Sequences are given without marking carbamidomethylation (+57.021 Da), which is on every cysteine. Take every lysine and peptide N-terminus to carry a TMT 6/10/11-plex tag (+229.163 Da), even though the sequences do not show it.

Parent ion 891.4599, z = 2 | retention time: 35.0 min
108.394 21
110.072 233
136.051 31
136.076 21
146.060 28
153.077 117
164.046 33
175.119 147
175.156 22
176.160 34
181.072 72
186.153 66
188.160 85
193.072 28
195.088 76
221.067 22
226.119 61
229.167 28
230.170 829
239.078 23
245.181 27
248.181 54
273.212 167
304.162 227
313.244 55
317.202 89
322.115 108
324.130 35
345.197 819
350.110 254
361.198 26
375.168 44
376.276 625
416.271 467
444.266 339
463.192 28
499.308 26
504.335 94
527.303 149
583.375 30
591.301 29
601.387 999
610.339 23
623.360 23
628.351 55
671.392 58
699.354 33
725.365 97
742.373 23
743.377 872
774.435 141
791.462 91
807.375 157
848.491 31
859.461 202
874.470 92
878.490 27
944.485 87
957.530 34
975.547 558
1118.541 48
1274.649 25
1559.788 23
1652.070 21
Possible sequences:
  DVM[Oxidation]TDPSW[Trp->Kynurenin]PQK [strong, 90%]
PTMs: oxidation on M3 and oxidation to kynurenine on W8
Calculated monoisotopic mass: 1780.9071 Da
Precursor mass error: -1.1 ppm
Explained intensity: 71%
Protein match: Collagen alpha-1(XV) chain (Col15a1, O35206)
Protein positions: 1290-1300
Species: Mus musculus
Order not shown by the fragments: T4-D5
Peak labels:
  226.119 internal PQ
  230.170 whole tag
  317.202 a1
  345.197 b1
  375.168 internal PSW[Trp->Kynurenin]
  376.276 y1
  416.271 a2
  444.266 b2
  504.335 y2
  527.303 b3-CH4SO
  583.375 y3-H2O
  591.301 b3
  601.387 y3
  628.351 b4-CH4SO
  743.377 b5-CH4SO
  774.435 y4-NH3
  791.462 y4
  807.375 b5
  859.461 prec-CH4SO^2
  878.490 y5
  957.530 y6-H2O
  975.547 y6

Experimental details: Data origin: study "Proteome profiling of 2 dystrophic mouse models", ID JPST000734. Sample organism: Mus musculus. Experimental condition: strain: C57BL/6 background; material: tibialis anterior muscle; health: mixed: healthy and Duchenne muscular dystrophy models; time: 80 weeks of age; multiplexed genotypes: wild type, mdx, mdx52 (3 mice each); fraction: IEF fraction 19. Proteins were cut into peptides with trypsin. For these measurements the instrument was Q Exactive and fragmentation was done by HCD.